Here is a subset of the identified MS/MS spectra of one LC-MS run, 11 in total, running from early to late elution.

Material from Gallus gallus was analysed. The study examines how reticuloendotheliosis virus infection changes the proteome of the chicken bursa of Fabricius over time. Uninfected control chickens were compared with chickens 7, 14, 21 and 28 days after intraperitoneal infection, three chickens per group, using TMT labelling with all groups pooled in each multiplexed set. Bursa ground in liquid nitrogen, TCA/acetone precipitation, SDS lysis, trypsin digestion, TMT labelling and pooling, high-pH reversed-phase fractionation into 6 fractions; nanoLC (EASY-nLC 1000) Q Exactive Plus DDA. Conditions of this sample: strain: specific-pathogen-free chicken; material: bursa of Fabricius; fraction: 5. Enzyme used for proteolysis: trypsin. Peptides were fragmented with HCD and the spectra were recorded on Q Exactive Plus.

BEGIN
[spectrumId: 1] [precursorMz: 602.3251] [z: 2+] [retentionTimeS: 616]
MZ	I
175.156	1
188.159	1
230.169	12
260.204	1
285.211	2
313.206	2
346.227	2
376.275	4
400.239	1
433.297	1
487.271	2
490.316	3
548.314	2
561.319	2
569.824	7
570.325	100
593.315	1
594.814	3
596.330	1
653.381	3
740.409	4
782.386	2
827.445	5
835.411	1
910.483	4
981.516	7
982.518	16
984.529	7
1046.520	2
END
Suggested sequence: [TMT6plex]-M[Oxidation]SSYGGK[TMT6plex]
Assignment confidence: 90%
Chemical formula: C46[13C]8H88N10[15N]2O16S; Calculated mass: 1202.6371 Da
Peak labels:
| m/z | ion |
|---|---|
| 230.17 | tag ion |
| 376.28 | y1 |
| 400.24 | b2-CH4SO |
| 433.30 | y2 |
| 487.27 | b3-CH4SO |
| 490.32 | y3 |
| 570.33 | precursor-CH4SO(2+) |
| 593.32 | precursor-H2O(2+) |
| 653.38 | y4 |
| 740.41 | y5 |
| 827.45 | y6 |

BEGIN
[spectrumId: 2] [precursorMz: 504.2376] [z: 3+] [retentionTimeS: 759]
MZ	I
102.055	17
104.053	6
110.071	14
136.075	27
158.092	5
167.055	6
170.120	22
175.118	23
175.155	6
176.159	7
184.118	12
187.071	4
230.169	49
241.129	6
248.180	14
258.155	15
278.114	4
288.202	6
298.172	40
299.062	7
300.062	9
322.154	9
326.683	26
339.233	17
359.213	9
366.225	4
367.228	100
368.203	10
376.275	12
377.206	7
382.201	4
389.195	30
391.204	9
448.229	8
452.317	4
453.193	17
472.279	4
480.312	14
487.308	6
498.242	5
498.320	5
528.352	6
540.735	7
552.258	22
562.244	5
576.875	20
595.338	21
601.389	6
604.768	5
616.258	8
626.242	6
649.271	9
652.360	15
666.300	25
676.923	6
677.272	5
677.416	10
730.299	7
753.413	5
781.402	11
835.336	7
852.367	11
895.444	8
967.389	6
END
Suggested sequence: [TMT6plex]-HLDGENYMM[Oxidation]R
Assignment confidence: 85%
Lower-ranked matches: [TMT6plex]-HLDGENYM[Oxidation]MR - 10%
Chemical formula: C60[13C]4H100N17[15N]O20S2; Calculated mass: 1509.6907 Da
Peak labels (first sequence):
| m/z | ion |
|---|---|
| 102.06 | Imm-E |
| 104.05 | Imm-M |
| 110.07 | Imm-H |
| 136.08 | Imm-Y |
| 158.09 | y1-NH3 |
| 175.12 | y1 |
| 184.12 | b1(2+) |
| 187.07 | internal GE |
| 230.17 | tag ion |
| 258.16 | y2-CH4SO |
| 278.11 | internal NY |
| 298.17 | b3(2+) |
| 322.15 | y2 |
| 326.68 | b4(2+) |
| 339.23 | a1 |
| 367.23 | b1 |
| 382.20 | b5-H2O(2+) |
| 389.20 | y3-CH4SO |
| 391.20 | b5(2+) |
| 448.23 | b6(2+) |
| 452.32 | a2 |
| 453.19 | y3 |
| 480.31 | b2 |
| 552.26 | y4-CH4SO |
| 595.34 | b3 |
| 616.26 | y4 |
| 652.36 | b4 |
| 666.30 | y5-CH4SO |
| 730.30 | y5 |
| 781.40 | b5 |
| 852.37 | y7-CH4SO |
| 895.44 | b6 |
| 967.39 | y8-CH4SO |

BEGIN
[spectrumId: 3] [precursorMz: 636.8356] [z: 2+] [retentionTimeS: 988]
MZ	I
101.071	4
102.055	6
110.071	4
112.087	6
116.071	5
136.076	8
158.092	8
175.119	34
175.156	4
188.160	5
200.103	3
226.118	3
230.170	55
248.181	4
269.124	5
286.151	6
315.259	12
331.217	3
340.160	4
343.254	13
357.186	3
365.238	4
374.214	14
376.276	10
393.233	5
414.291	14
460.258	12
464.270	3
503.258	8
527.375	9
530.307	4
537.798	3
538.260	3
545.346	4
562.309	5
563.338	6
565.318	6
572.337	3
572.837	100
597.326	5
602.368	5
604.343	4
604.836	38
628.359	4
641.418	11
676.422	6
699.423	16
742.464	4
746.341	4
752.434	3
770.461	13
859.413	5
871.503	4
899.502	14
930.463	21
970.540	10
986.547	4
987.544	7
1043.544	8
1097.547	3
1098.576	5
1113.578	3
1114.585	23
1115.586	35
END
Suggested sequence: [TMT6plex]-YAVLM[Oxidation]QM[Oxidation]R
Assignment confidence: 90%
Chemical formula: C52[13C]4H94N13[15N]O15S2; Calculated mass: 1271.6569 Da
Peak labels:
| m/z | ion |
|---|---|
| 101.07 | Imm-Q |
| 112.09 | Imm-R-NH3 |
| 136.08 | Imm-Y |
| 158.09 | y1-NH3 |
| 175.12 | y1 |
| 230.17 | tag ion |
| 365.24 | a1 |
| 393.23 | b1 |
| 464.27 | b2 |
| 563.34 | b3 |
| 604.84 | precursor-CH4SO(2+) |
| 676.42 | b4 |
Another precursor seems to contribute: [TMT6plex]-LALNEEAQR/2 at m/z 636.86, with y3 374.21, b2 414.29, y4 503.26, b3 527.38, b4 641.42, y6 746.34, b5 770.46, b6 899.50, y8 930.46, b7 970.54

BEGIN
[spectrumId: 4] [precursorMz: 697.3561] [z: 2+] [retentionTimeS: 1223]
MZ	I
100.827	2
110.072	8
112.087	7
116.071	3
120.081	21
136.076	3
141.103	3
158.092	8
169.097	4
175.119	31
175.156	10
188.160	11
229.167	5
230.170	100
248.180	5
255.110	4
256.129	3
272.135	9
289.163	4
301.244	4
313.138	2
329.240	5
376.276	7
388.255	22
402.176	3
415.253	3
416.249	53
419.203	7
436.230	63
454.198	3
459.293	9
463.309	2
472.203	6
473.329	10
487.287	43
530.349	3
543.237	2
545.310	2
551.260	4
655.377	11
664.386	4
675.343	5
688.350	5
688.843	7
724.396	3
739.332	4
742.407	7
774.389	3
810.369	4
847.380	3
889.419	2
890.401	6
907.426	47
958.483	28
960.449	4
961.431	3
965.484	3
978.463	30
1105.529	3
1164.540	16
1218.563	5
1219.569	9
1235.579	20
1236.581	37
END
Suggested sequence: [TMT6plex]-WAPASTDFNR
Assignment confidence: 99%
Chemical formula: C60[13C]4H93N16[15N]O18; Calculated mass: 1392.6989 Da
Peak labels:
| m/z | ion |
|---|---|
| 112.09 | Imm-R-NH3 |
| 120.08 | Imm-F |
| 141.10 | internal AP-CO |
| 158.09 | y1-NH3 |
| 169.10 | internal AP |
| 175.12 | y1 |
| 230.17 | tag ion |
| 256.13 | internal PAS |
| 272.14 | y2-NH3 |
| 289.16 | y2 |
| 388.26 | a1 |
| 416.25 | b1 |
| 419.20 | y3-NH3 |
| 436.23 | y3 |
| 459.29 | a2 |
| 472.20 | internal PASTD |
| 487.29 | b2 |
| 551.26 | y4 |
| 655.38 | b4 |
| 688.35 | precursor-H2O(2+) |
| 688.84 | precursor-NH3(2+) |
| 724.40 | b5-H2O |
| 739.33 | y6 |
| 742.41 | b5 |
| 810.37 | y7 |
| 889.42 | y8-H2O |
| 890.40 | y8-NH3 |
| 907.43 | y8 |
| 958.48 | b7 |
| 960.45 | y9-H2O |
| 961.43 | y9-NH3 |
| 978.46 | y9 |

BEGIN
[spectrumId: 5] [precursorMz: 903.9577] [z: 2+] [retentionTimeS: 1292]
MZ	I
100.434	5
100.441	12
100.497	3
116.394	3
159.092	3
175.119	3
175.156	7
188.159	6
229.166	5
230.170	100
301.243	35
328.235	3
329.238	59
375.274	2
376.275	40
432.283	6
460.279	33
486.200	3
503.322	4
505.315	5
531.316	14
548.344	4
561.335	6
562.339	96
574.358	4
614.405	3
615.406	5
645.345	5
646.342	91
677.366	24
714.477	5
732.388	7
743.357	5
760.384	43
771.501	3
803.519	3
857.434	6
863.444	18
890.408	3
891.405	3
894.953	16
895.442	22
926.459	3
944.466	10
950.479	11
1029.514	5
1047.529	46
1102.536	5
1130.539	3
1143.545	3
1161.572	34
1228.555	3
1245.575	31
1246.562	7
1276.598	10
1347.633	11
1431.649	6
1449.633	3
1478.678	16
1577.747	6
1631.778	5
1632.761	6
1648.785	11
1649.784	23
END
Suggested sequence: [TMT6plex]-VMADNPSWDGEK[TMT6plex]
Assignment confidence: 99%
Chemical formula: C73[13C]8H125N17[15N]2O25S; Calculated mass: 1805.9024 Da
Peak labels:
| m/z | ion |
|---|---|
| 159.09 | Imm-W |
| 230.17 | tag ion |
| 301.24 | a1 |
| 329.24 | b1 |
| 376.28 | y1 |
| 432.28 | a2 |
| 460.28 | b2 |
| 486.20 | internal PSWD |
| 503.32 | a3 |
| 505.32 | y2 |
| 531.32 | b3 |
| 562.34 | y3 |
| 646.34 | b4 |
| 677.37 | y4 |
| 732.39 | a5 |
| 743.36 | b5-NH3 |
| 760.38 | b5 |
| 857.43 | b6 |
| 863.44 | y5 |
| 894.95 | precursor-H2O(2+) |
| 895.44 | precursor-NH3(2+) |
| 926.46 | b7-H2O |
| 944.47 | b7 |
| 950.48 | y6 |
| 1029.51 | y7-H2O |
| 1047.53 | y7 |
| 1130.54 | b8 |
| 1161.57 | y8 |
| 1228.56 | b9-NH3 |
| 1245.58 | b9 |
| 1276.60 | y9 |
| 1347.63 | y10 |
| 1431.65 | b11 |
| 1478.68 | y11 |

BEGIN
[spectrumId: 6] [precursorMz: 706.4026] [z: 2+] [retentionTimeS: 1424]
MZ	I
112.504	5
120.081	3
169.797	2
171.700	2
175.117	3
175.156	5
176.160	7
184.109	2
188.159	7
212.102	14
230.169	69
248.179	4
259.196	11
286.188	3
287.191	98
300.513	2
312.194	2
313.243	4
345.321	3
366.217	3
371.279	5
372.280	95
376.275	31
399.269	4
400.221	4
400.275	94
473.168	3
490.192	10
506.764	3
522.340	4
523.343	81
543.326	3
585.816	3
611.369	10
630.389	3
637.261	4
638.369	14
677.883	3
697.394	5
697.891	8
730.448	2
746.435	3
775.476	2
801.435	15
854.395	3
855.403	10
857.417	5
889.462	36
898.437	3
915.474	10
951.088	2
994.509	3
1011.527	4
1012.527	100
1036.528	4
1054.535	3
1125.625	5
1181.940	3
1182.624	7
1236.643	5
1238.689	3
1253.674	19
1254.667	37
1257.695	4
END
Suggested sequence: [TMT6plex]-GIPNYDFK[TMT6plex]
Assignment confidence: 99%
Chemical formula: C61[13C]8H104N12[15N]2O17; Calculated mass: 1410.7913 Da
Peak labels:
| m/z | ion |
|---|---|
| 120.08 | Imm-F |
| 184.11 | internal PN-CO |
| 212.10 | internal PN |
| 230.17 | tag ion |
| 259.20 | a1 |
| 287.19 | b1 |
| 372.28 | a2 |
| 376.28 | y1 |
| 400.28 | b2 |
| 490.19 | internal PNYD |
| 506.76 | y6(2+) |
| 523.34 | y2 |
| 611.37 | b4 |
| 637.26 | internal PNYDF |
| 638.37 | y3 |
| 697.39 | precursor-H2O(2+) |
| 697.89 | precursor-NH3(2+) |
| 801.44 | y4 |
| 889.46 | b6 |
| 915.47 | y5 |
| 994.51 | y6-H2O |
| 1012.53 | y6 |
| 1036.53 | b7 |

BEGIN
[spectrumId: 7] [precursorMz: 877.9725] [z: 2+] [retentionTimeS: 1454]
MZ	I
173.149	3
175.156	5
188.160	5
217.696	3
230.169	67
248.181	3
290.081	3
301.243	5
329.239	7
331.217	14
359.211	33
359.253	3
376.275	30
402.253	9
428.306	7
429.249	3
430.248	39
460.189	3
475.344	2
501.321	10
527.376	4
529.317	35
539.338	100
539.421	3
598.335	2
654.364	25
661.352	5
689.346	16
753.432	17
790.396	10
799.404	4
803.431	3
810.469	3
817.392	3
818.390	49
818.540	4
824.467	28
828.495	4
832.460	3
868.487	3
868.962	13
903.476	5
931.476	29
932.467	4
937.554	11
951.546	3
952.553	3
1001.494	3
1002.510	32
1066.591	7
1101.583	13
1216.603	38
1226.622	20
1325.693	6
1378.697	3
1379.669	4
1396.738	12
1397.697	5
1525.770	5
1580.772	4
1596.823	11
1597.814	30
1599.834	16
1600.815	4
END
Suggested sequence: [TMT6plex]-EAVC[Carbamidomethyl]EIAVDYK[TMT6plex]
Assignment confidence: 99%
Chemical formula: C72[13C]8H129N15[15N]2O24S; Calculated mass: 1753.9326 Da
Peak labels:
| m/z | ion |
|---|---|
| 230.17 | tag ion |
| 290.08 | internal C[Carbamidomethyl]E |
| 331.22 | a1 |
| 359.21 | b1 |
| 376.28 | y1 |
| 402.25 | a2 |
| 430.25 | b2 |
| 501.32 | a3 |
| 529.32 | b3 |
| 539.34 | y2 |
| 654.36 | y3 |
| 661.35 | a4 |
| 689.35 | b4 |
| 753.43 | y4 |
| 790.40 | a5 |
| 818.39 | b5 |
| 824.47 | y5 |
| 868.96 | precursor-H2O(2+) |
| 903.48 | a6 |
| 931.48 | b6 |
| 937.55 | y6 |
| 1002.51 | b7 |
| 1066.59 | y7 |
| 1101.58 | b8 |
| 1216.60 | b9 |
| 1226.62 | y8 |
| 1325.69 | y9 |
| 1379.67 | b10 |
| 1396.74 | y10 |

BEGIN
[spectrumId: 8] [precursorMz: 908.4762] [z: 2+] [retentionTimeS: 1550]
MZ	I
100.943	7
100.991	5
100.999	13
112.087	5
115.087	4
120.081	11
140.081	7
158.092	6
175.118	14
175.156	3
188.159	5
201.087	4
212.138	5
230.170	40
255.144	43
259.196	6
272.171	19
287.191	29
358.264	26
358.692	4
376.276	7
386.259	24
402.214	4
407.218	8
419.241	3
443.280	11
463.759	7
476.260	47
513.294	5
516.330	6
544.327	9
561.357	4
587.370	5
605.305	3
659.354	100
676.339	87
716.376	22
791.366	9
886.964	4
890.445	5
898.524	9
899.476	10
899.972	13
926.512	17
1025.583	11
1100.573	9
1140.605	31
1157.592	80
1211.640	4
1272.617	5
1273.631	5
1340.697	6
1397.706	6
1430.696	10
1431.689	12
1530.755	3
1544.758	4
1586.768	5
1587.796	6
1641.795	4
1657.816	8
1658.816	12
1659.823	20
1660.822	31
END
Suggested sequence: [TMT6plex]-GVGTDGPLVDAEGFPR
Assignment confidence: 99%
Chemical formula: C77[13C]4H127N20[15N]O26; Calculated mass: 1814.9366 Da
Peak labels:
| m/z | ion |
|---|---|
| 112.09 | Imm-R-NH3 |
| 120.08 | Imm-F |
| 158.09 | y1-NH3 |
| 175.12 | y1 |
| 201.09 | internal AE |
| 230.17 | tag ion |
| 255.14 | y2-NH3 |
| 259.20 | a1 |
| 272.17 | y2 |
| 287.19 | b1 |
| 358.26 | a2 |
| 386.26 | b2 |
| 402.21 | y3-NH3 |
| 419.24 | y3 |
| 443.28 | b3 |
| 476.26 | y4 |
| 516.33 | a4 |
| 544.33 | b4 |
| 605.31 | y5 |
| 659.35 | b5 |
| 676.34 | y6 |
| 716.38 | b6 |
| 791.37 | y7 |
| 899.48 | precursor-H2O(2+) |
| 899.97 | precursor-H2O(2+) iso1 |
| 926.51 | b8 |
| 1025.58 | b9 |
| 1100.57 | y10 |
| 1140.61 | b10 |
| 1157.59 | y11 |
| 1211.64 | b11 |
| 1272.62 | y12 |
| 1273.63 | y12 iso1 |
| 1340.70 | b12 |
| 1397.71 | b13 |
| 1430.70 | y14 |
| 1431.69 | y14 iso1 |

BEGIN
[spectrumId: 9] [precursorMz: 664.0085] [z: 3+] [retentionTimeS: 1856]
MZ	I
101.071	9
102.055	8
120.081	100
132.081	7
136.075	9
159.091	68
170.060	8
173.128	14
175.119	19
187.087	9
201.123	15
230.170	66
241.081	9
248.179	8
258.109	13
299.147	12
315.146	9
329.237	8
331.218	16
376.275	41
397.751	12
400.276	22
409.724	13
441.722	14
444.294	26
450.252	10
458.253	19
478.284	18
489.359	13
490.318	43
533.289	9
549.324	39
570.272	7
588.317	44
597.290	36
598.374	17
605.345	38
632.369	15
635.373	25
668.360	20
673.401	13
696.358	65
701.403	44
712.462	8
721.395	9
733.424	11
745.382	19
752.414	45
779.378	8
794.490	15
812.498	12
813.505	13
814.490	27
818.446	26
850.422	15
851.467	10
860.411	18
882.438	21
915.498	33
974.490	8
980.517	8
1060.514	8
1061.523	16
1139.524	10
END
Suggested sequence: [TMT6plex]-GYM[Oxidation]VWQEVFDNK[TMT6plex]
Assignment confidence: 99%
Chemical formula: C86[13C]8H138N18[15N]2O25S; Calculated mass: 1989.0072 Da
Peak labels:
| m/z | ion |
|---|---|
| 101.07 | Imm-Q |
| 102.06 | Imm-E |
| 120.08 | Imm-F |
| 136.08 | Imm-Y |
| 159.09 | Imm-W |
| 230.17 | tag ion |
| 258.11 | internal QE |
| 315.15 | internal WQ |
| 376.28 | y1 |
| 450.25 | b2 |
| 490.32 | y2 |
| 533.29 | b3-CH4SO |
| 588.32 | y3-NH3 |
| 597.29 | b3 |
| 605.35 | y3 |
| 668.36 | a4 |
| 696.36 | b4 |
| 752.41 | y4 |
| 882.44 | b5 |
| 980.52 | y6 |

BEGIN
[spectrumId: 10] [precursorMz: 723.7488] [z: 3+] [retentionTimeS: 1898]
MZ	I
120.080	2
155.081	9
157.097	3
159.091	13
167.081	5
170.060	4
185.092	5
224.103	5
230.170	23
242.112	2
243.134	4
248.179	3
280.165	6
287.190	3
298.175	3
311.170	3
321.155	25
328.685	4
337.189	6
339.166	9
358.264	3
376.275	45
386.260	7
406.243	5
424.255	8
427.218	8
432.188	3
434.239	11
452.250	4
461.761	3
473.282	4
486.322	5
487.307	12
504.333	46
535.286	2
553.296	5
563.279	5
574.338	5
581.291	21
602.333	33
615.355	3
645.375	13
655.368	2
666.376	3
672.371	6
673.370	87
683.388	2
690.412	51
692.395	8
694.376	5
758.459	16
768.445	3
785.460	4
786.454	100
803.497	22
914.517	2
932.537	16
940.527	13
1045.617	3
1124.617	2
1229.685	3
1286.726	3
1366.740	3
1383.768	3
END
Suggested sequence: [TMT6plex]-GVSEALPGPSLELWQK[TMT6plex]
Assignment confidence: 99%
Chemical formula: C94[13C]8H163N21[15N]2O28; Calculated mass: 2168.2247 Da
Peak labels:
| m/z | ion |
|---|---|
| 155.08 | internal PG |
| 157.10 | internal PS-CO |
| 159.09 | Imm-W |
| 167.08 | internal PS-H2O |
| 185.09 | internal PS |
| 224.10 | internal GPS-H2O |
| 230.17 | tag ion |
| 242.11 | internal GPS |
| 243.13 | internal LE |
| 280.17 | internal PSL-H2O |
| 287.19 | b1 |
| 298.18 | internal PSL |
| 339.17 | internal PGPS |
| 358.26 | a2 |
| 376.28 | y1 |
| 386.26 | b2 |
| 427.22 | internal PSLE |
| 452.25 | internal PGPSL |
| 486.32 | y2-H2O |
| 487.31 | y2-NH3 |
| 504.33 | y2 |
| 574.34 | a4 |
| 581.29 | internal PGPSLE |
| 602.33 | b4 |
| 615.36 | y8(2+) |
| 645.38 | a5 |
| 673.37 | b5 |
| 683.39 | y10-H2O(2+) |
| 690.41 | y3 |
| 692.40 | y10(2+) |
| 758.46 | a6 |
| 768.45 | b6-H2O |
| 786.45 | b6 |
| 803.50 | y4 |
| 932.54 | y5 |
| 940.53 | b8 |
| 1045.62 | y6 |
| 1124.62 | b10 |
| 1286.73 | y9 |
| 1366.74 | b12 |
| 1383.77 | y10 |

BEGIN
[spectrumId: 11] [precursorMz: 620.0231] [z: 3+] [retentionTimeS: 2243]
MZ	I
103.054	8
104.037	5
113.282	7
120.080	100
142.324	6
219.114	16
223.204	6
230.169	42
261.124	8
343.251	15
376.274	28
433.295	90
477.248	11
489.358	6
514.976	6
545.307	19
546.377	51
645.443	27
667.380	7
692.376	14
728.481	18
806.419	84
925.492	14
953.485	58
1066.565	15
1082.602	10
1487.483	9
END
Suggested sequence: [TMT6plex]-LSDFNFLM[Oxidation]VLGK[TMT6plex]
Assignment confidence: 99%
Chemical formula: C81[13C]8H142N16[15N]2O22S; Calculated mass: 1857.0476 Da
Peak labels:
| m/z | ion |
|---|---|
| 120.08 | Imm-F |
| 230.17 | tag ion |
| 261.12 | internal LM[Oxidation] |
| 343.25 | b1 |
| 376.27 | y1 |
| 433.30 | y2 |
| 545.31 | b3 |
| 546.38 | y3 |
| 645.44 | y4 |
| 692.38 | b4 |
| 728.48 | y5-CH4SO |
| 806.42 | b5 |
| 925.49 | a6 |
| 953.49 | b6 |
| 1066.57 | b7 |